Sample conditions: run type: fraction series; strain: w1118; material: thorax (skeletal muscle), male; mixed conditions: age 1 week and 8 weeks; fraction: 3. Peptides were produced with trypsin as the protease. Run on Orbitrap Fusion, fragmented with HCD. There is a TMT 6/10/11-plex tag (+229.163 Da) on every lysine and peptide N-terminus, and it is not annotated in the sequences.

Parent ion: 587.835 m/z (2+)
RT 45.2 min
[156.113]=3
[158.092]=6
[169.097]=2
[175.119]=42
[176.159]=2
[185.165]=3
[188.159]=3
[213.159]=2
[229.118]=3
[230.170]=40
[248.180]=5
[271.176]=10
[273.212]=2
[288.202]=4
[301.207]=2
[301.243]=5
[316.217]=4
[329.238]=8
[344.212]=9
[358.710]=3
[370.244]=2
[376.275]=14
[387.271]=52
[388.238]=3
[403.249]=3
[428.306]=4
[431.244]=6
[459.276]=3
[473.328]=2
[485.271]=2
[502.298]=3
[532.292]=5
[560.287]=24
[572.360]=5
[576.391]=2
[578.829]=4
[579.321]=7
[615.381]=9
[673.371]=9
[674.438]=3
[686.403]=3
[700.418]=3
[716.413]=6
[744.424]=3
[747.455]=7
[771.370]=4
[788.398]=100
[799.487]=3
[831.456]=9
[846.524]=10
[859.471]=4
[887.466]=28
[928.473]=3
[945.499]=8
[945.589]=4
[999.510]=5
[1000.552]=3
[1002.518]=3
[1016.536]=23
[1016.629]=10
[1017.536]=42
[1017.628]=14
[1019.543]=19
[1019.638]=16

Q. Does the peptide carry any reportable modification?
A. Negative.

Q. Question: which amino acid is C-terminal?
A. Arginine, written R.

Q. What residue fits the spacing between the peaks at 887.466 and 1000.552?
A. That is a gap of 113.086, so it matches leucine or isoleucine (L/I) (residue mass 113.084).

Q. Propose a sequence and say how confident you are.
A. NSELDVIR
Est. probability: 0.99
Runners-up: none found

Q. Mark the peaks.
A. 788.398 b5 | 387.271 y3 | 175.119 y1 | 230.170 intact tag | 887.466 b6 | 560.287 b3 | 271.176 y2-NH3 | 831.456 y7 | 344.212 b1 | 673.371 b4 | 615.381 y5 | 579.321 parent-NH3²⁺ | 431.244 b2 | 158.092 y1-NH3 | 532.292 a3 | 288.202 y2 | 578.829 parent-H2O²⁺ | 859.471 a6 | 316.217 a1 | 771.370 b5-NH3 | 185.165 int VI-CO | 1000.552 b7 | 502.298 y4 | 744.424 y6 | 229.118 int LD | 403.249 a2 | 213.159 int VI | 485.271 y4-NH3 | 370.244 y3-NH3

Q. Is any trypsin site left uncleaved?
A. None were missed.

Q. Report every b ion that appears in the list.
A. b1, b2, b3, b4, b5, b6 and b7.